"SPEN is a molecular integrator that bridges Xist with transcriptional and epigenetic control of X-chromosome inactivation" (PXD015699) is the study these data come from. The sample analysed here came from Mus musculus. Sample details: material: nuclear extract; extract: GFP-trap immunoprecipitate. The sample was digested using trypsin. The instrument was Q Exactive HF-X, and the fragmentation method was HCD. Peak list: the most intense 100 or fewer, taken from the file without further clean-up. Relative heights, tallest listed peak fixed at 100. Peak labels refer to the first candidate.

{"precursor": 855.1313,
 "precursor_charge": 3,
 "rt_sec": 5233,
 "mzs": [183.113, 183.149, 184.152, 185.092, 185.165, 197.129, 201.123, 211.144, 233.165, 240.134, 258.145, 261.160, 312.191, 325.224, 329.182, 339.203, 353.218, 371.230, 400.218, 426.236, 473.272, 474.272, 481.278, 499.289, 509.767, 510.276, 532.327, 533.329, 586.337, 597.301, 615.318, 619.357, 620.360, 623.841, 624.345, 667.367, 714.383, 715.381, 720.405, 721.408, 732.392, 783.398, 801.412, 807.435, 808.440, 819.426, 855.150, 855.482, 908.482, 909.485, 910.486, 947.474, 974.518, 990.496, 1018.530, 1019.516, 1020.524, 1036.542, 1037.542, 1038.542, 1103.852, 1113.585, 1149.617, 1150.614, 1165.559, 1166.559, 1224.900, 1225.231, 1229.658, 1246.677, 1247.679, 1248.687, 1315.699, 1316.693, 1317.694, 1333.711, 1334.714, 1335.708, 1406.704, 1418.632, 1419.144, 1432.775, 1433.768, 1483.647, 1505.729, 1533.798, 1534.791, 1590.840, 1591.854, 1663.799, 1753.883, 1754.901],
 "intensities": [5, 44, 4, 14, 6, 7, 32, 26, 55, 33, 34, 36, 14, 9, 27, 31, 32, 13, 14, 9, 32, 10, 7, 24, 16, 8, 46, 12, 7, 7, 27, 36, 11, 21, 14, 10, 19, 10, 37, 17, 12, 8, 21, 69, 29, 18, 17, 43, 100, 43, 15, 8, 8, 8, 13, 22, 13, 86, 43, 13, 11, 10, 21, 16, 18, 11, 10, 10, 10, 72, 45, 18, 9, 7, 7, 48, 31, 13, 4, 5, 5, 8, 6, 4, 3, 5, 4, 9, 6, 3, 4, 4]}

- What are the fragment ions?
  y4+ = 532.327, y5+ = 619.357, y6+ = 720.405, y7+ = 807.435, y8+ = 908.482, y9+ = 1036.542, y10+ = 1149.617, y11+ = 1246.677, y11++ = 623.841, y12+ = 1333.711, y12++ = 667.367, y13+ = 1432.775, y14+ = 1533.798, y15+ = 1590.840, y16+ = 1753.883, b3+ = 258.145, b4+ = 371.230, b5+ = 499.289, b13+ = 1317.694, y9-H2O+ = 1018.530, y9-NH3+ = 1019.516, y9-H2O++ = 509.767, y11-NH3+ = 1229.658, y11-NH3++ = 615.318, y12-H2O+ = 1315.699, b3-H2O+ = 240.134, b4-H2O+ = 353.218, b5-H2O+ = 481.278, b11-H2O+ = 1113.585, SL-H2O internal = 183.113, PL-CO internal = 183.149, SP internal = 185.092, SL internal = 201.123, PL internal = 211.144, LF-CO internal = 233.165, LF internal = 261.160, PLT internal = 312.191, SLQ internal = 329.182, LQP internal = 339.203, SLQP internal = 426.236, PL-CO internal isotope = 184.152, y4+ isotope = 533.329, y5+ isotope = 620.360, y11++ isotope = 624.345, y6+ isotope = 721.408, y7+ isotope = 808.440, y8+ isotope = 909.485, y8+ 2nd isotope = 910.486, y9-NH3+ isotope = 1020.524, y9+ isotope = 1037.542, y9+ 2nd isotope = 1038.542, y10+ isotope = 1150.614, y11+ isotope = 1247.679, y11+ 2nd isotope = 1248.687, y12-H2O+ isotope = 1316.693, y12+ isotope = 1334.714, y12+ 2nd isotope = 1335.708, y13+ isotope = 1433.768, y14+ isotope = 1534.791, y15+ isotope = 1591.854, y16+ isotope = 1754.901

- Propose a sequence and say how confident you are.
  {"AVSLQPLTYGTVSPIQTSTSPLFR": "confident, 99%"}